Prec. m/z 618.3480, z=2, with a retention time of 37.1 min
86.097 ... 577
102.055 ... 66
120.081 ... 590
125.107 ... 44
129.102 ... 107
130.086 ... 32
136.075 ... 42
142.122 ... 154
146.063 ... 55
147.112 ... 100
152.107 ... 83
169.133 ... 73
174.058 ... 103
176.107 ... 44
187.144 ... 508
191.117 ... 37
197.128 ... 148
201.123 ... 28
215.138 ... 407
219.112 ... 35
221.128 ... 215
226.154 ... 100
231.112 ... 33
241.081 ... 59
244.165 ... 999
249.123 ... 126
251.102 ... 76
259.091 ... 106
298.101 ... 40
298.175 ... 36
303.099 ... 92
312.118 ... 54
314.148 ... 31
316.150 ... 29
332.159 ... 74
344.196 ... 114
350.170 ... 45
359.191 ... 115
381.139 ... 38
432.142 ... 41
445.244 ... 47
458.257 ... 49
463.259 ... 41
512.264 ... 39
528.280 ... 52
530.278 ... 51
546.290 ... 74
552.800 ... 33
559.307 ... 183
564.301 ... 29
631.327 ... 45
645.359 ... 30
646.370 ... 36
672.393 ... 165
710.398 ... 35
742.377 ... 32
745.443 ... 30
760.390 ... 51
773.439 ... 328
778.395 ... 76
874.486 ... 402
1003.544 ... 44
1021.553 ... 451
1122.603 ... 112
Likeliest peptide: LTFTTLTVDPK
Certainty: confident, 99%
Monoisotopic mass: 1234.6809 Da
Protein match: K Homology domain-containing protein (NEZAVI_LOCUS5212, A0A9P0H3T1)
Protein positions: 408-418
Protein's organism: Nezara viridula
Precursor neutral mass: 1234.681 Da
Fragment annotation:
- 147.112: y1
- 244.165: y2
- 359.191: y3
- 458.257: y4
- 559.307: y5
- 672.393: y6
- 773.439: y7
- 874.486: y8
- 1021.553: y9
- 1122.603: y10
- 215.138: b2
- 564.301: b5
- 129.102: y1-H2O
- 130.086: y1-NH3
- 226.154: y2-H2O
- 1003.544: y9-H2O
- 552.800: y10-H2O++
- 197.128: b2-H2O
- 344.196: b3-H2O
- 445.244: b4-H2O
- 546.290: b5-H2O
- 187.144: a2
- 201.123: internal TV
- 221.128: internal TF-CO
- 231.112: internal TF-H2O
- 249.123: internal TF
- 316.150: internal TVD
- 332.159: internal TFT-H2O
- 350.170: internal TFT
- 86.097: imm. L/I
- 120.081: imm. F

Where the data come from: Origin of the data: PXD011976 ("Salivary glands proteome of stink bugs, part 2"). The analysed material came from Nezara viridula. Proteins were cut into peptides with trypsin. Which instrument? Q Exactive Plus.